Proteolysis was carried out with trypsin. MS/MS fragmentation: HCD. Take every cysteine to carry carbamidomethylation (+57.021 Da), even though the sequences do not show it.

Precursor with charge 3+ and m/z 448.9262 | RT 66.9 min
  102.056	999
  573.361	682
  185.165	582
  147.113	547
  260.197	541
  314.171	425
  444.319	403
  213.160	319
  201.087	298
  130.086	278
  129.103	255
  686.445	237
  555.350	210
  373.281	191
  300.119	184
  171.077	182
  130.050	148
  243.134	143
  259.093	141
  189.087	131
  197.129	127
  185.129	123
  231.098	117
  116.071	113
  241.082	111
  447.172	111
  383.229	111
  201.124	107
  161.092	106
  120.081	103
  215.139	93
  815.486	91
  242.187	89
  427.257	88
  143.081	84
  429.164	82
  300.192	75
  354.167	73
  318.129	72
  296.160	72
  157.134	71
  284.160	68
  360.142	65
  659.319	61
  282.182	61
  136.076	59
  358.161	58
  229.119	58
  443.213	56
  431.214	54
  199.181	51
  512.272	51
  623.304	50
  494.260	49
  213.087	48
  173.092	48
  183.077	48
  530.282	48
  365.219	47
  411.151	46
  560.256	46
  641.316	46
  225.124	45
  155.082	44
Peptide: VLSTEEIEALLK
How sure: 99%
Theoretical neutral mass: 1343.7548 Da
Mass error: +1.5 ppm
Backbone bonds with an ion: 9 of 11
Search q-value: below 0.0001
Observed mass: 1343.757 Da
Residues the ladder does not order: V1-L2, T4-E5
Fragment annotation: y1 = 147.113, y2 = 260.197, y3 = 373.281, y4 = 444.319, y5 = 573.361, y6 = 686.445, y7 = 815.486, b2 = 213.160, b3 = 300.192, b5 = 530.282, b6 = 659.319, y1-H2O = 129.103, y1-NH3 = 130.086, y2-H2O = 242.187, y5-H2O = 555.350, b3-H2O = 282.182, b4-H2O = 383.229, b5-H2O = 512.272, b6-H2O = 641.316, a2 = 185.165, internal-AL-CO = 157.134, internal-ST-CO = 161.092, internal-ST-H2O = 171.077, internal-EA-CO = 173.092, internal-EA-H2O = 183.077, internal-AL = 185.129, internal-ST = 189.087, internal-EA = 201.087, internal-LS = 201.124, internal-TE-H2O = 213.087, internal-EI-CO = 215.139, internal-EI-H2O = 225.124, internal-TE = 231.098, internal-EE-H2O = 241.082, internal-EI = 243.134, internal-EE = 259.093, internal-IEA-H2O = 296.160, internal-STE-H2O = 300.119, internal-IEA = 314.171, internal-STE = 318.129, internal-TEE = 360.142, internal-IEAL = 427.257, internal-LSTE = 431.214, internal-EIEA = 443.213, internal-STEE = 447.172, immonium E = 102.056